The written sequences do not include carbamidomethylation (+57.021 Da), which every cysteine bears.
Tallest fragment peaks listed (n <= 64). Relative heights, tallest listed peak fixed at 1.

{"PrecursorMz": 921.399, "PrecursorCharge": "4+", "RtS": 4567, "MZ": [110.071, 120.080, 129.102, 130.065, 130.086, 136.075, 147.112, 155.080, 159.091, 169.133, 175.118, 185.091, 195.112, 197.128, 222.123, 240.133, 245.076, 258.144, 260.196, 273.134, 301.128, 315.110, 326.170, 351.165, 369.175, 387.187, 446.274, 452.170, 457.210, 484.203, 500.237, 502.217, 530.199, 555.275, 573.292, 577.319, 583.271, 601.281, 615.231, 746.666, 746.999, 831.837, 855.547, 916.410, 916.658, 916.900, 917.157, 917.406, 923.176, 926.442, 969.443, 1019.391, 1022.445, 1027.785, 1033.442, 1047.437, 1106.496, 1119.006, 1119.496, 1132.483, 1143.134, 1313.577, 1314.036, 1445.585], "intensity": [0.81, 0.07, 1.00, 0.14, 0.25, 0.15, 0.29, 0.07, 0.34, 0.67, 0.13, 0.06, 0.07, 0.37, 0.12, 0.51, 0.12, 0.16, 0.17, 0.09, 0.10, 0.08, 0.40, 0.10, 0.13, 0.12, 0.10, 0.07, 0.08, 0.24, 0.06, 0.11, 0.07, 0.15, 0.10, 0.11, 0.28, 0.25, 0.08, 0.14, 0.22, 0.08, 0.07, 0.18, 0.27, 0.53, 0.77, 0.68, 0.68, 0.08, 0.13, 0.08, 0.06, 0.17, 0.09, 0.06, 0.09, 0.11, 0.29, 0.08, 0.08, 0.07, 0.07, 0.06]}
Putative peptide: EKEDVPVEMSN[+0.9840]GEPGCHYFEQLHYNDMWLK (fair, 80%); or something unlisted (speculative, 20%)
Peak assignments:
H immonium: 110.07
F immonium: 120.08
y1-18: 129.10
y1-17: 130.09
Y immonium: 136.08
y1: 147.11
int PG: 155.08
W immonium: 159.09
int VP-28: 169.13
b3-18(2+): 185.09
int VP: 197.13
b2-18: 240.13
int ED: 245.08
b2: 258.14
y2: 260.20
int HY-28: 273.13
int HY: 301.13
int PGC: 315.11
int PVE: 326.17
b3-18: 369.18
b3: 387.19
y3: 446.27
int PGCH: 452.17
int PVEM: 457.21
b4-18: 484.20
b4: 502.22
int HYND: 530.20
y4: 577.32
b5-18: 583.27
b5: 601.28
int PGCHY: 615.23
y17(3+): 746.67
y17(3+) isotope: 747.00
precursor-18(4+): 916.90
precursor-18(4+) isotope: 917.16
precursor-18(4+) 2nd isotope: 917.41
b8: 926.44
y7: 969.44
y15-18(2+): 1033.44
y8: 1106.50
y17(2+): 1119.50

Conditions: Material from Homo sapiens was analysed. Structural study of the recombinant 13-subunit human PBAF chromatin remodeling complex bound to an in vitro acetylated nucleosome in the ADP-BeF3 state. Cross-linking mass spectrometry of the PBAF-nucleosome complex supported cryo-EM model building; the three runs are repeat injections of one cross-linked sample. Experimental condition: strain: Expi293F; material: purified recombinant PBAF complex bound to acetylated nucleosome; treatment: DSS cross-linking with ADP-BeF3. The protease here was trypsin. Which instrument and fragmentation? Q Exactive and HCD.